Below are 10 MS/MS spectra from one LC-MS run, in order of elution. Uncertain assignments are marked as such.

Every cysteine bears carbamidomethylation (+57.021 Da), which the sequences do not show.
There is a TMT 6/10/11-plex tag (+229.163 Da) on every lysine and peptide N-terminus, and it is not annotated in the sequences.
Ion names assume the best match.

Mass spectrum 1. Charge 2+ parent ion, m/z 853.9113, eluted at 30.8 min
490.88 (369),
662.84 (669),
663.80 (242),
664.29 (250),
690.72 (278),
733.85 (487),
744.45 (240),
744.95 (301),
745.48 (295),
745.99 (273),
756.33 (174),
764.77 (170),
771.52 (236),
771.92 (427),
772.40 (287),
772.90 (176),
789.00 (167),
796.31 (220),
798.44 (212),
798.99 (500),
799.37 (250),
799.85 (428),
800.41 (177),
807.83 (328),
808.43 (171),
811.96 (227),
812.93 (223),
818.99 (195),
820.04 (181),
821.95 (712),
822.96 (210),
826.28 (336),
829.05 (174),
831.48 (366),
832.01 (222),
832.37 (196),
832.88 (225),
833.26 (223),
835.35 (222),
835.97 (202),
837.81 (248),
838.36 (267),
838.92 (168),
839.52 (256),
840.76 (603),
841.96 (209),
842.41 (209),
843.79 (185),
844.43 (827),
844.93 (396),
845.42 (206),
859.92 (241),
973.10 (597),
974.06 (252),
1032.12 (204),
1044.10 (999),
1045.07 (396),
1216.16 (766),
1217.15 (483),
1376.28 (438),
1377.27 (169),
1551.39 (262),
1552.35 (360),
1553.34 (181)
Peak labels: y(6) 662.84, y(7) +A 733.85, y(10) +GQI 1032.12, y(12) +PS 1216.16, y(13) +C 1376.28, b(2) +TC 490.88, b(6) 859.92, b(7) +I 973.10, b(8) +A 1044.10, y(8)-H2O 829.05, a(6) 832.01, precursor-H2O++ 844.43, y(6) M+1 663.80, b(7) M+1 974.06, b(8) M+1 1045.07, y(12) M+1 1217.15, y(13) M+1 1377.27
Matches:
1. TCPSGQIAPSCGSR	0.45
Neutral mass: 1705.808 Da

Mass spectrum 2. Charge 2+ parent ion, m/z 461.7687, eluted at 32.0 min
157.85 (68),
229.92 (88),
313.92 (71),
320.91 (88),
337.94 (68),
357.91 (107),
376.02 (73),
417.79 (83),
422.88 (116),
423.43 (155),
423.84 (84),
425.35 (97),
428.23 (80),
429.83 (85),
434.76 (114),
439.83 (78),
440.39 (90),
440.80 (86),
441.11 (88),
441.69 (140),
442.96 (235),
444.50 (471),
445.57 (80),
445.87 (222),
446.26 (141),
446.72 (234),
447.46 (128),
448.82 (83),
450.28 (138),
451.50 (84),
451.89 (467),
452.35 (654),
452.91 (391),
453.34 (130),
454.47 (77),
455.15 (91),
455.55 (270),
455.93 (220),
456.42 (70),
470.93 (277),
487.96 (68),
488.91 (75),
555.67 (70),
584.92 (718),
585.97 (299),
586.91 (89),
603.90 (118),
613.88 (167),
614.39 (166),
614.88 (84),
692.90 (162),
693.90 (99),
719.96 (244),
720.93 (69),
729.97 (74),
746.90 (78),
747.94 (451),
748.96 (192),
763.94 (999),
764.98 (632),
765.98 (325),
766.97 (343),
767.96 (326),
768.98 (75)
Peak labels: y(2) +YR 337.94, y(4) +GG 451.89, b(3) +LGA 470.93, b(5) +GG 584.92, b(6) +Y 747.94, y(1)-NH3 157.85, b(6)-H2O 729.97, a(3) 442.96, precursor-H2O++ 452.35, b(5) M+1 585.97, b(6) M+1 748.96
Matches:
1. LGAGGYR	0.70
Neutral mass: 921.523 Da

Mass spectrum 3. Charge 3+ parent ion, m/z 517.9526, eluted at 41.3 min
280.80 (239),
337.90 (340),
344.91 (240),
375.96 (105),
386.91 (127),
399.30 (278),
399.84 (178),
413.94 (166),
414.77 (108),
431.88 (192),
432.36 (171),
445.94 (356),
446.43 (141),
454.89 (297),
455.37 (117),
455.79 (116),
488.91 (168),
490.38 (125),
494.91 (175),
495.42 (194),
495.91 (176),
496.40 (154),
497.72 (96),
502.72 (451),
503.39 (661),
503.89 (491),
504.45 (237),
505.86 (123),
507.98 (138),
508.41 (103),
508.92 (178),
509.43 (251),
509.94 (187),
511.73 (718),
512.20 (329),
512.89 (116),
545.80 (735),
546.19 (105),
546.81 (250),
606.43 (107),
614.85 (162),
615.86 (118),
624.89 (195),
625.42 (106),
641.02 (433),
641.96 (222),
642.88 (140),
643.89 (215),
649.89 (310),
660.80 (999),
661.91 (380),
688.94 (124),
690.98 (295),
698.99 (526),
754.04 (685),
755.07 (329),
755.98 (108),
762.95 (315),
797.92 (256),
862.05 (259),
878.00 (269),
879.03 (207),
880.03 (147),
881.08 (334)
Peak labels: y(4) 431.88, y(5) +N 545.80, y(7) +HN[+0.9840] 797.92, y(7)++ 399.30, b(2) +AL 413.94, b(4) +VQ 641.02, b(5) +L 754.04, b(6)++ +H 445.94, b(7)++ +N[+0.9840] 503.39, b(9)++ +NE 624.89, b(11)++ +AG 688.94, y(6) or b(10)++ 660.80, precursor-H2O+++ 511.73, b(4) M+1 641.96, b(5) M+1 755.07
Matches:
1. ALVQLHN[+0.9840]NEAGR	0.60
2. ALVQLHNN[+0.9840]EAGR	0.30
3. ALVQ[+0.9840]LHNNEAGR	0.05
Neutral mass: 1550.836 Da

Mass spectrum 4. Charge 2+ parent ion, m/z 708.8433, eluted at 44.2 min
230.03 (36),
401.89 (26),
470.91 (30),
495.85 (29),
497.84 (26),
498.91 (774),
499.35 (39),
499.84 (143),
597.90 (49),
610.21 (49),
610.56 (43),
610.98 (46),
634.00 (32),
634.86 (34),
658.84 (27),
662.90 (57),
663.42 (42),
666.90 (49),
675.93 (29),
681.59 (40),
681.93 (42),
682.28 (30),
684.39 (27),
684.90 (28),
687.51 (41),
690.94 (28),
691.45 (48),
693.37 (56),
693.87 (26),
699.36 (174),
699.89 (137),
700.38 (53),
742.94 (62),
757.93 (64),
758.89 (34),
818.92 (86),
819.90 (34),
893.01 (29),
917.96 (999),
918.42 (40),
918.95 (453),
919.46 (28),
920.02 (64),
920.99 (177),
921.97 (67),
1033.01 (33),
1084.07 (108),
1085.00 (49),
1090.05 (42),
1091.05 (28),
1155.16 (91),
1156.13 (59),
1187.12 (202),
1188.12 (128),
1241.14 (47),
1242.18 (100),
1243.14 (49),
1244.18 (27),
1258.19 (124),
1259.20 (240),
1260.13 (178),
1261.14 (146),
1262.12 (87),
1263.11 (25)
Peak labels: y(4) 495.85, y(5) +Y 658.84, y(6) +C 818.92, y(7) +V 917.96, y(8) +D 1033.01, y(9) +G 1090.05, b(3) +PGD 498.91, b(4) +V 597.90, b(5) +C 757.93, b(6) +Y 920.99, b(7) +Y 1084.07, b(8) +A 1155.16, b(9) +S 1242.18, a(3) 470.91, a(6) 893.01, precursor-H2O++ 699.36, b(5) M+1 758.89, y(6) M+1 819.90, b(6) M+1 921.97, b(7) M+1 1085.00, y(9) M+1 1091.05, b(8) M+1 1156.13, b(9) M+1 1243.14
Matches:
1. PGDVCYYASR	0.90
Matched intensity: 51%; Backbone bonds with an ion: 9 of 9; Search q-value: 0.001; Neutral mass: 1415.672 Da; Termini: one end was not made by the enzyme

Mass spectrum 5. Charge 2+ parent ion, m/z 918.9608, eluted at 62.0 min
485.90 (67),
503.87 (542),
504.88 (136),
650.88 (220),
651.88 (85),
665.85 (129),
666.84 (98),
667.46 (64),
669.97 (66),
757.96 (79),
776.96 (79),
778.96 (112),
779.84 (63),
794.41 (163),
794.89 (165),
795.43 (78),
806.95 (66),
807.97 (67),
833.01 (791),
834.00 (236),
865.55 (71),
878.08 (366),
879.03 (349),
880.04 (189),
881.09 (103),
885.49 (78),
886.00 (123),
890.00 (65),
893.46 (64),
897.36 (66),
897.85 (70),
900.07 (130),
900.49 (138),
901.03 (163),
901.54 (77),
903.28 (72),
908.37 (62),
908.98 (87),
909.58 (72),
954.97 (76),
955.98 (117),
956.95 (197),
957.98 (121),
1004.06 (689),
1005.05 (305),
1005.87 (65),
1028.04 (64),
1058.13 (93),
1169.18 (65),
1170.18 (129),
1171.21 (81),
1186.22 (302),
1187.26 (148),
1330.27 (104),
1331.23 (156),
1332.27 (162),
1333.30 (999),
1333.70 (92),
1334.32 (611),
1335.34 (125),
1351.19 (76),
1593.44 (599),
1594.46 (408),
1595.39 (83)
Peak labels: y(4) 503.87, y(5) +F 650.88, y(6) +Q 778.96, y(8) +PQ 1004.06, y(11) +PSY 1351.19, b(4) 669.97, b(5) +Y 833.01, b(7) +PQ 1058.13, b(8) +Q 1186.22, b(9) +F 1333.30, b(11) +PY 1593.44, y(7)-NH3 890.00, b(8)-NH3 1169.18, precursor-H2O++ 909.58, y(4) M+1 504.88, y(5) M+1 651.88, y(6) M+1 779.84, b(5) M+1 834.00, y(8) M+1 1005.05, b(8) M+1 1187.26, b(11) M+1 1594.46
Matches:
1. QQPSYPQQFPYPQ	0.85
Matched intensity: 53%; Backbone bonds with an ion: 7 of 12; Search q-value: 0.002; Neutral mass: 1835.907 Da; Termini: one end was not made by the enzyme

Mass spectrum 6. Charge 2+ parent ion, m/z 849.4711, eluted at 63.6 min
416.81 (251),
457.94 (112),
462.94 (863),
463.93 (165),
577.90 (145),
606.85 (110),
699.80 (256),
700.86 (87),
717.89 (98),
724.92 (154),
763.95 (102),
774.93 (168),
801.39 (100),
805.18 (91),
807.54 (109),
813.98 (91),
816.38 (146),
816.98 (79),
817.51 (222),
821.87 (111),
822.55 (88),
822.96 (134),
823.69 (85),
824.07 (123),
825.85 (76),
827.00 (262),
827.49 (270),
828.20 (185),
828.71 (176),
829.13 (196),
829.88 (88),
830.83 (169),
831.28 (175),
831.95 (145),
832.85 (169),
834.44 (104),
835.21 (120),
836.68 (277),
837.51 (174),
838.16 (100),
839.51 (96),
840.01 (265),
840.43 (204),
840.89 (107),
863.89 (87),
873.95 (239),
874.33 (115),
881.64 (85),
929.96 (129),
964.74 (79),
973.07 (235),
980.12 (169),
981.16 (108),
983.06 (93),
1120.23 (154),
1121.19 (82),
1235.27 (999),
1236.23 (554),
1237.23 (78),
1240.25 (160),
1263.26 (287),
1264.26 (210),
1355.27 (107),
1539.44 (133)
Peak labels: y(2) +SK 462.94, y(3) +N[+0.9840] 577.90, y(4) +F 724.92, y(9) 1240.25, y(10) +D 1355.27, b(2) +LD 457.94, b(5) +TSE 774.93, b(6) +V 874.33, b(7) +V 973.07, b(8) +F 1120.23, b(9) +N[+0.9840] 1235.27, precursor-H2O++ 840.01, y(2) M+1 463.93, b(8) M+1 1121.19, b(9) M+1 1236.23
Matches:
1. LDTSEVVFN[+0.9840]SK	0.98
Matched intensity: 38%; Backbone bonds with an ion: 7 of 10; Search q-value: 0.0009; Neutral mass: 1696.928 Da

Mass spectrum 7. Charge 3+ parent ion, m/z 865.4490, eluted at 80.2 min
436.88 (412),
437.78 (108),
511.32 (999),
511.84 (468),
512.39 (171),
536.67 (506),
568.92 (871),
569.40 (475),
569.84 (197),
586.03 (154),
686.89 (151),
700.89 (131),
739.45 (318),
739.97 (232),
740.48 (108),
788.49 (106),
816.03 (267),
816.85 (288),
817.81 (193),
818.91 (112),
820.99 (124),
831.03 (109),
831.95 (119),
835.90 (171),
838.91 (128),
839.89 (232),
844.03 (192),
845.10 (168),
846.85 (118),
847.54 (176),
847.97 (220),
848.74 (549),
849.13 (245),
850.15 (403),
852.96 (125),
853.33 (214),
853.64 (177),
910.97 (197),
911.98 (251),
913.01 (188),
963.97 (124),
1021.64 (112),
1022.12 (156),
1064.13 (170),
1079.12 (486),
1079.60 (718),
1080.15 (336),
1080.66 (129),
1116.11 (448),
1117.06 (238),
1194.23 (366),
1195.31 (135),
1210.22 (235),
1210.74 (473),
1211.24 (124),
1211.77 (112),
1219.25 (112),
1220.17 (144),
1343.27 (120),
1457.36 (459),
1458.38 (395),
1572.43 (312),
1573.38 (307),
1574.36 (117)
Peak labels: no assignments
Matches: unknown
Neutral mass: 2593.325 Da

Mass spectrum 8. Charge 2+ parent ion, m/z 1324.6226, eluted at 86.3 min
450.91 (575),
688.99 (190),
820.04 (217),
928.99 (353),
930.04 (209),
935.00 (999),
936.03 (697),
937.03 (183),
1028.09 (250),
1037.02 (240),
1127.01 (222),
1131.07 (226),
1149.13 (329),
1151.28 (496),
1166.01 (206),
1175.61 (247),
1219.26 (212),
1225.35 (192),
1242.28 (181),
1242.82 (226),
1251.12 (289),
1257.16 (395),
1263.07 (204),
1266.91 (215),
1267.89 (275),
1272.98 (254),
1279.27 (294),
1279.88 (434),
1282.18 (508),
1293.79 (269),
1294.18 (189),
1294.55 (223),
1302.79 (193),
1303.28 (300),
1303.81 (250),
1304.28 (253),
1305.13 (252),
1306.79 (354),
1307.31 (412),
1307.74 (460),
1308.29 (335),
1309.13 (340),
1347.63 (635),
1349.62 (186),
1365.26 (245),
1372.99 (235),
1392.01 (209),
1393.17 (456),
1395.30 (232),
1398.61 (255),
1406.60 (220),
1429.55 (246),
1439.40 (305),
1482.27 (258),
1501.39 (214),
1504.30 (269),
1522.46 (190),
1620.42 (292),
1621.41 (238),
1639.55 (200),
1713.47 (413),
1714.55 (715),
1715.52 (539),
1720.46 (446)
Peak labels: no assignments
Matches: none found
Neutral mass: 2647.231 Da

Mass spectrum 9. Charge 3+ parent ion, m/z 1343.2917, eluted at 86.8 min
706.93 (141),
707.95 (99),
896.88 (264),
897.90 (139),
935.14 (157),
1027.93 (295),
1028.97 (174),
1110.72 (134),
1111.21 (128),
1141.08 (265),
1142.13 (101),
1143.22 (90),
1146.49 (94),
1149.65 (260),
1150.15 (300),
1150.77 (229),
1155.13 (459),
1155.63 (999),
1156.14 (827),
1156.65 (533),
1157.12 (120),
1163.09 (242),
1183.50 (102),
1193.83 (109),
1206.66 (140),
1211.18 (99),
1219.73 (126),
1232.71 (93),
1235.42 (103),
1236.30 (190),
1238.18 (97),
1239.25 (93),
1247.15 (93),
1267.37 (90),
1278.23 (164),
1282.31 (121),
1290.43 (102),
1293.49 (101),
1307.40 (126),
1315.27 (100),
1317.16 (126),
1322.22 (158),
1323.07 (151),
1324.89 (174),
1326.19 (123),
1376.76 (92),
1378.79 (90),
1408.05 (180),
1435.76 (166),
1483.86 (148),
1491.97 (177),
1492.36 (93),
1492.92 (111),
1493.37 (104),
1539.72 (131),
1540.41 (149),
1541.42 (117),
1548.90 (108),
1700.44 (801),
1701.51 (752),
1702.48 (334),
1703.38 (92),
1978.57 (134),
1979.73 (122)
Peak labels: y(7) 896.88, b(6) 935.14, b(10) 1267.37, b(12) +CL 1540.41, b(13) +C 1700.44, b(18)++ 1110.72, b(20)++ +NE 1232.71, b(22)++ +EY 1378.79, b(24)++ +II 1491.97, y(7) M+1 897.90, b(12) M+1 1541.42, b(13) M+1 1701.51
Matches:
1. DTVNLYTSSGCLCPPLNVNEEYIIM[+15.9949]GYEDEER selected as M+2	0.25
Neutral mass: 4026.853 Da (M+2 peak)

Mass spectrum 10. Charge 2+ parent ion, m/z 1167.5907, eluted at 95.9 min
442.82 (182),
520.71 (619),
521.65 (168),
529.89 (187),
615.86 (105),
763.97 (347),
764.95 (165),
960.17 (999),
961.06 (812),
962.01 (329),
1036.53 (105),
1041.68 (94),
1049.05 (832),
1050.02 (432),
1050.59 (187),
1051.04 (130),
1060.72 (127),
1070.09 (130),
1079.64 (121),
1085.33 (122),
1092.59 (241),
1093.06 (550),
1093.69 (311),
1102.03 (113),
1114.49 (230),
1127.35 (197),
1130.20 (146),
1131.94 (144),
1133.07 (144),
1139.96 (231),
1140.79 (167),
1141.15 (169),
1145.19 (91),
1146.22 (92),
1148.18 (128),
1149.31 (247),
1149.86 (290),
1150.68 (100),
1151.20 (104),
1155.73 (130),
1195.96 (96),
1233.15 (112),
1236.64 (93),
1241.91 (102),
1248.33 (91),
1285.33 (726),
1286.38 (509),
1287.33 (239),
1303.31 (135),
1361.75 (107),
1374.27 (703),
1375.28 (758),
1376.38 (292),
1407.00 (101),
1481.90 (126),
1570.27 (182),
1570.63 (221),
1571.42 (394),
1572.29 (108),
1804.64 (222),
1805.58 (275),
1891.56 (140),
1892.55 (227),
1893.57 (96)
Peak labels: y(4) 442.82, y(5) +S 529.89, y(7) +SF 763.97, y(9) +PV 960.17, y(12) +PDL 1285.33, b(4) 615.86, b(8) 1049.05, b(9) +P 1146.22, b(11) +DL 1374.27, b(13) +PV 1570.63, b(15) +SF 1804.64, b(16) +S 1891.56, y(7) M+1 764.95, b(8) M+1 1050.02, y(12) M+1 1286.38, b(11) M+1 1375.28, b(15) M+1 1805.58
Matches:
1. DSALCEGSPDLPVSFSPTLL	0.35
Neutral mass: 2333.167 Da

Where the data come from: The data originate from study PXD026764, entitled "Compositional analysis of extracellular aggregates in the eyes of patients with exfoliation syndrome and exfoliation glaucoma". The analysed material came from Homo sapiens. The sample: material: lens capsule; fraction: 21% acetonitrile elution step. The protease used was trypsin. Instrument: Orbitrap Fusion (fragmentation by CID). Low-resolution MS/MS; allow 0.5 m/z on fragment masses.